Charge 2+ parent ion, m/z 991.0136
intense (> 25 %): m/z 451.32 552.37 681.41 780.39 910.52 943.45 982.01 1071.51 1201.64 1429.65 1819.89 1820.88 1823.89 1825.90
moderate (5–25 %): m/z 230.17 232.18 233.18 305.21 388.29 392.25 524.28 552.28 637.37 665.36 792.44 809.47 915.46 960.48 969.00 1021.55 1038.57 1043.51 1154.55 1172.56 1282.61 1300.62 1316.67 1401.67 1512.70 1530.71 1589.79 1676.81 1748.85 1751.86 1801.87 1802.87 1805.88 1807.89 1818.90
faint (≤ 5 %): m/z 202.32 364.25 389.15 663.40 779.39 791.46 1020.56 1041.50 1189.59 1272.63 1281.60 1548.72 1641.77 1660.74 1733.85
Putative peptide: [TMTpro]-SC[Carbamidomethyl]LDYQTQETK[TMTpro] (almost certain, 99%)
Modifications: a TMTpro tag on the N-terminus, carbamidomethylation on C2 and a TMTpro tag on K11 | Chemical formula: C72[13C]14H139N17[15N]4O29S | Precursor mass error: +0.4 ppm | Matched intensity: 61% | Bond coverage: 10 of 10 | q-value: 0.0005 | Neutral mass: 1980.013 Da | Residues whose order the peaks leave open: none
Fragment matches: tag ion 305.21; a1 364.25; internal C[Carbamidomethyl]LD 389.15; b1 392.25; y1 451.32; a2 524.28; b2 552.28; y2 552.37; a3 637.37; y3-H2O 663.40; b3 665.36; y3 681.41; b4 780.39; y4-H2O 791.46; y4-NH3 792.44; y4 809.47; y5 910.52; a5 915.46; b5 943.45; precursor-H2O(2+) 982.01; y6-H2O 1020.56; y6-NH3 1021.55; y6 1038.57; a6 1043.51; b6 1071.51; b7-H2O 1154.55; b7 1172.56; y7 1201.64; a8 1272.63; b8-H2O 1282.61; b8 1300.62; y8 1316.67; a9 1401.67; b9 1429.65; b10-H2O 1512.70; b10 1530.71; y10 1589.79

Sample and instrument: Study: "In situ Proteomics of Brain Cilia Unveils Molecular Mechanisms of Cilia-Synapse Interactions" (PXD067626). The sample was sourced from Mus musculus. Sample details: extract: streptavidin-enriched biotinylated proteins; fraction: fraction 4. enzyme=trypsin. Fragmentation | HCD.